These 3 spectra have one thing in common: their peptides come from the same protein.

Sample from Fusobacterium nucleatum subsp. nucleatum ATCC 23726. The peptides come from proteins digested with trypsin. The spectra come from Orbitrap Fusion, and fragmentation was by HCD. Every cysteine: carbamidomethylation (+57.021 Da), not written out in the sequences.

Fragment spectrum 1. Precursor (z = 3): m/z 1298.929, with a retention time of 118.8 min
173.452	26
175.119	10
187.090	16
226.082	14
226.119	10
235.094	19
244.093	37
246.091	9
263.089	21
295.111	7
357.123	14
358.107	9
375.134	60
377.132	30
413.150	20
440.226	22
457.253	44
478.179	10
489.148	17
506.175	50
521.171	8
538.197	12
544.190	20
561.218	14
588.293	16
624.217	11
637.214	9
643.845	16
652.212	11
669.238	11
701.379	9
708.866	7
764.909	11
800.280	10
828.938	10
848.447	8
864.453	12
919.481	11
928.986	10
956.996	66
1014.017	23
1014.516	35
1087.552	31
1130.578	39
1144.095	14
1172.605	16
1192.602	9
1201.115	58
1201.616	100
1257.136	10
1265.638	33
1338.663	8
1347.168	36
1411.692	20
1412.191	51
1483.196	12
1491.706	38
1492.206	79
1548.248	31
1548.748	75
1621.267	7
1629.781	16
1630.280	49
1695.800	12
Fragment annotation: {"y1": 175.119, "y4": 457.253, "y5": 588.293, "y6": 701.379, "y7": 848.447, "y8": 919.481, "y10": 1130.578, "y11^2": 643.845, "y13^2": 764.909, "y14^2": 828.938, "y15^2": 864.453, "y18^2": 956.996, "y19^2": 1014.017, "y20^2": 1087.552, "y21^2": 1144.095, "y22^2": 1172.605, "y23^2": 1201.115, "y24^2": 1265.638, "y25^2": 1347.168, "y26^2": 1411.692, "y27^2": 1491.706, "y28^2": 1548.248, "y29^2": 1629.781, "b2": 263.089, "b3": 377.132, "b4": 506.175, "b5": 637.214, "b6": 800.280, "y4-NH3": 440.226, "y23-NH3^2": 1192.602, "y25-NH3^2": 1338.663, "y27-NH3^2": 1483.196, "y29-NH3^2": 1621.267, "b4-NH3": 489.148, "a2": 235.094, "a4": 478.179, "internal NE-H2O": 226.082, "internal PQ": 226.119, "internal NE": 244.093, "internal MN": 246.091, "internal MY": 295.111, "internal MNE-H2O": 357.123, "internal MNE": 375.134, "internal NEMY": 538.197, "y19^2 M+1": 1014.516, "y23^2 M+1": 1201.616, "y26^2 M+1": 1412.191, "y27^2 M+1": 1492.206, "y28^2 M+1": 1548.748, "y29^2 M+1": 1630.280}
Assignment: MMNEMYLCEYEGGLFNGGAAQLERPNAFLMPQGR
How sure: very high

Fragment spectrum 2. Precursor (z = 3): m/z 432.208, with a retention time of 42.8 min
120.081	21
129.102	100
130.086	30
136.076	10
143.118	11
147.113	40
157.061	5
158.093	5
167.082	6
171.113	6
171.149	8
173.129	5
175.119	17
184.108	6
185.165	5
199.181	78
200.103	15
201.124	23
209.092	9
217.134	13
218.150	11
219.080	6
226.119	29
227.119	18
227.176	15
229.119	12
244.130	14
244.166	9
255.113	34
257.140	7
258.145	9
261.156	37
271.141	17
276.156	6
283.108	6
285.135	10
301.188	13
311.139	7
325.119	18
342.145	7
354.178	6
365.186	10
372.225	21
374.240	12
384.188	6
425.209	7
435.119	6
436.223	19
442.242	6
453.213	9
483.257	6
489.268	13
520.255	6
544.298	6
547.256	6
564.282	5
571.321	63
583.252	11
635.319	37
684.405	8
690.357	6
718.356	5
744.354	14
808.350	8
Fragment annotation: {"y1": 147.113, "y2": 261.156, "y3": 374.240, "y4": 489.268, "y7": 808.350, "y1-H2O": 129.102, "y1-NH3": 130.086, "y2-NH3": 244.130, "y7-CH4SO": 744.354, "b3-NH3": 342.145, "a2": 184.108, "immonium F": 120.081}
Assignment: NPFKGDM(ox)DINK
How sure: very high

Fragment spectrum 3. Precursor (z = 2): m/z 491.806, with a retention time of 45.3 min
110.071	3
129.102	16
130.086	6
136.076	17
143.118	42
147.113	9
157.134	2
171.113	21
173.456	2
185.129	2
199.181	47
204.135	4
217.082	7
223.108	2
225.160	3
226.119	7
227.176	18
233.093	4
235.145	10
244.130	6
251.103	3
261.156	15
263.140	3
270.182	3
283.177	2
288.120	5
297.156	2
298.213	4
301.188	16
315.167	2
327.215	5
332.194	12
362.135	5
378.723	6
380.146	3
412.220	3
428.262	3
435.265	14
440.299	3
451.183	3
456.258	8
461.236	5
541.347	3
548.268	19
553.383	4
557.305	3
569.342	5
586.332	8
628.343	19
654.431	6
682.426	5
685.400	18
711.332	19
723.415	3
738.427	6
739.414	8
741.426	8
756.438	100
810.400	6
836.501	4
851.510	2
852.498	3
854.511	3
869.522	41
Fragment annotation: {"y1": 147.113, "y2": 204.135, "y3": 301.188, "y5": 586.332, "y6": 685.400, "y7": 756.438, "y7^2": 378.723, "y8": 869.522, "y8^2": 435.265, "b2": 227.176, "b3": 298.213, "b5": 553.383, "b6": 682.426, "b8": 836.501, "y1-H2O": 129.102, "y1-NH3": 130.086, "y3-H2O": 283.177, "y4-H2O": 412.220, "y7-H2O": 738.427, "y7-NH3": 739.414, "y8-H2O": 851.510, "y8-NH3": 852.498, "a2": 199.181, "a6": 654.431, "internal LA-CO": 157.134, "internal LA": 185.129, "internal AVR": 327.215, "internal LAVR": 440.299, "internal AVRE": 456.258}
Assignment: ILAVREPGK
How sure: very high
Likely also present: GLVYSEANK (2+, m/z 490.76): b2 171.113, y2 261.156, b3 270.182, y3 332.194, y4 461.236, y5 548.268, y6 711.332, y7 810.400

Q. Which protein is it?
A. Beta-eliminating lyase (tnaA, D5RF17).

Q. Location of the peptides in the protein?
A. MMNEMYLCEYEGGLFNGGAAQLERPNAFLMPQGR (116-149), ILAVREPGK (162-170), NPFKGDMDINK (215-225).

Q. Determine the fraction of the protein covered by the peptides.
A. That is 54 of 545 residues, so 10%.